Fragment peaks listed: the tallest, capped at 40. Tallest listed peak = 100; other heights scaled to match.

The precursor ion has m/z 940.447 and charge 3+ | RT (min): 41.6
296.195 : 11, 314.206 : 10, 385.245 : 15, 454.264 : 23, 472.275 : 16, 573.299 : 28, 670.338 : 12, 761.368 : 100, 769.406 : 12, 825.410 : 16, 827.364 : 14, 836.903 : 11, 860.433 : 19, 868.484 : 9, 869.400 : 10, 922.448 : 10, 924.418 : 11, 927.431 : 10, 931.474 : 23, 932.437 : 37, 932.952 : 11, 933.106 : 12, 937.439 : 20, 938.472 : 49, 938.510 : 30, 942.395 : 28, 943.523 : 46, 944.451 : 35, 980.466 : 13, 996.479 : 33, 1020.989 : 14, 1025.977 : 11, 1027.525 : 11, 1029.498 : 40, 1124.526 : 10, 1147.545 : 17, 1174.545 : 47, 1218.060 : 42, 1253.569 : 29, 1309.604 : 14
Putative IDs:
  ISLASPAETSADKGDASASEAVPDVTDSK 0.90
Bond coverage: 8 of 28 | Taxon: Arabidopsis thaliana | Order taken from the database: I1-L3, P6-E8, T9-A18, S19-E20, P23-K29
Peaks accounted for:
296.195 : 11 "b3-H2O", 314.206 : 10 "b3", 385.245 : 15 "b4", 454.264 : 23 "b5-H2O", 472.275 : 16 "b5", 573.299 : 28 "?", 670.338 : 12 "?", 761.368 : 100 "y7", 769.406 : 12 "b8", 825.410 : 16 "?", 827.364 : 14 "?", 836.903 : 11 "b18++", 860.433 : 19 "y8", 868.484 : 9 "?", 869.400 : 10 "?", 922.448 : 10 "?", 924.418 : 11 "?", 927.431 : 10 "?", 931.474 : 23 "y9", 932.437 : 37 "?", 932.952 : 11 "?", 933.106 : 12 "?", 937.439 : 20 "?", 938.472 : 49 "?", 938.510 : 30 "?", 942.395 : 28 "?", 943.523 : 46 "?", 944.451 : 35 "?", 980.466 : 13 "b21++", 996.479 : 33 "?", 1020.989 : 14 "b22-H2O++", 1025.977 : 11 "y21++", 1027.525 : 11 "?", 1029.498 : 40 "?", 1124.526 : 10 "?", 1147.545 : 17 "y11", 1174.545 : 47 "y24++", 1218.060 : 42 "y25++", 1253.569 : 29 "y26++", 1309.604 : 14 "?"

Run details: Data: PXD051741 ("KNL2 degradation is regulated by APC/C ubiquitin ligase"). organism=Arabidopsis thaliana. Protease used: trypsin. Acquired on maXis.